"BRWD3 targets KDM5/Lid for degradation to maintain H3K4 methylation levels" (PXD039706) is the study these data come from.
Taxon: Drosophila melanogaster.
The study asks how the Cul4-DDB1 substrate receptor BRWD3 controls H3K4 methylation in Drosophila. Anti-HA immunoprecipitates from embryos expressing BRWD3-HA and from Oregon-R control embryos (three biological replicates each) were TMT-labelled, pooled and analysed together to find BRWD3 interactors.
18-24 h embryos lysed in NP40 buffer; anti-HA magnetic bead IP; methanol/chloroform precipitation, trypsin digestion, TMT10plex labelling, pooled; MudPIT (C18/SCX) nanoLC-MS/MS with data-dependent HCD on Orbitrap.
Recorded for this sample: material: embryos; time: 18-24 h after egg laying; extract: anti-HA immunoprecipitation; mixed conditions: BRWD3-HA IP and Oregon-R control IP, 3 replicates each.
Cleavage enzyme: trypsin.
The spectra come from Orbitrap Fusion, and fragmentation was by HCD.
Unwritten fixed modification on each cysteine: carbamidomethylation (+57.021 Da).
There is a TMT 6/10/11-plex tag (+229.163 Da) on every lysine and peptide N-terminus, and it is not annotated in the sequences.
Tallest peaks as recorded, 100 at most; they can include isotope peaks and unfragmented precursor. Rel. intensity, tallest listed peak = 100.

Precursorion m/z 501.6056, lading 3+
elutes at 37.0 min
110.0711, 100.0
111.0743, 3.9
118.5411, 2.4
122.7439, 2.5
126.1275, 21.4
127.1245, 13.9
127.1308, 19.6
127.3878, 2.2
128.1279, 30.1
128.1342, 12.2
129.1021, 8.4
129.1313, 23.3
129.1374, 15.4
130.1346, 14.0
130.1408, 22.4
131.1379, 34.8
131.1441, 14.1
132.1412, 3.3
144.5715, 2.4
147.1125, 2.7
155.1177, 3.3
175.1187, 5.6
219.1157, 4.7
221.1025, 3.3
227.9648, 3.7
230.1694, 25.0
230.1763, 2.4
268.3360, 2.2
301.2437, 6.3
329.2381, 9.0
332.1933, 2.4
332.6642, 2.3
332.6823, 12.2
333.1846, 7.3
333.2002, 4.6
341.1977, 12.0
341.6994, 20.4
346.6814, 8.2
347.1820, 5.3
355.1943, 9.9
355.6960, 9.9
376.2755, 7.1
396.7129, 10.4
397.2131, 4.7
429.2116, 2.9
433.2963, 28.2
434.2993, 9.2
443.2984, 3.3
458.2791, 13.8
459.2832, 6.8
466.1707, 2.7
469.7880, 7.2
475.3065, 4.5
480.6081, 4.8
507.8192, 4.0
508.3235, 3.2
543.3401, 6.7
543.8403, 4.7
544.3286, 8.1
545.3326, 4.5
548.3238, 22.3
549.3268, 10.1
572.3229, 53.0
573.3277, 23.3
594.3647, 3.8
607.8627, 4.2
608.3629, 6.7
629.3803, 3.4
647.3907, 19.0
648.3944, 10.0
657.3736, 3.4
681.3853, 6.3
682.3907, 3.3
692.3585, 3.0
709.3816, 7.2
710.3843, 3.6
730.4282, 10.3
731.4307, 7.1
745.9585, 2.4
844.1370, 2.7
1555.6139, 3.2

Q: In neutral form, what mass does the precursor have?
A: M = (m/z − 1.00728) × 3 = 1501.795 Da.

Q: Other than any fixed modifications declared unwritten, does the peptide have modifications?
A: Yes, it bears oxidation on M5.

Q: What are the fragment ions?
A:
H immonium	110.0711
b(3)	572.3229
reporter	131.1379
reporter	128.1279
y(2)	433.2963
tag ion	230.1694
reporter	129.1313
b(3) M+1	573.3277
reporter	130.1408
y(3)	548.3238
reporter	126.1275
reporter	127.1308
y(4)	647.3907
reporter	129.1374
reporter	131.1441
reporter	130.1346
reporter	127.1245
b(2)	458.2791
reporter	128.1342
y(5)-CH4SO	730.4282
y(3) M+1	549.3268
y(4) M+1	648.3944
b(4)^2+	355.1943
y(2) M+1	434.2993
b(1)	329.2381
b(4)-NH3^2+	346.6814
a(3)	544.3286
b(4)	709.3816
y(5)-CH4SO M+1	731.4307
y(1)	376.2755
b(2) M+1	459.2832
a(1)	301.2437
a(4)	681.3853
b(4)-NH3^2+ M+1	347.1820
a(3) M+1	545.3326
H immonium M+1	111.0743
b(4) M+1	710.3843
y(4)-H2O	629.3803
a(4) M+1	682.3907
reporter M+1	132.1412
b(4)-NH3	692.3585

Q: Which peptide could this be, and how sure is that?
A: VENHM(+15.99)VDGK, near certain, 99%

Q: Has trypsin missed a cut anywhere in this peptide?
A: Missed sites: 0.

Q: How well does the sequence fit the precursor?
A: The error is -1.0 ppm relative to the theoretical m/z of 501.6061.

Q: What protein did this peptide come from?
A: RNA-splicing ligase RtcB homolog (RtcB, Q9VIW7), residues 359 to 367.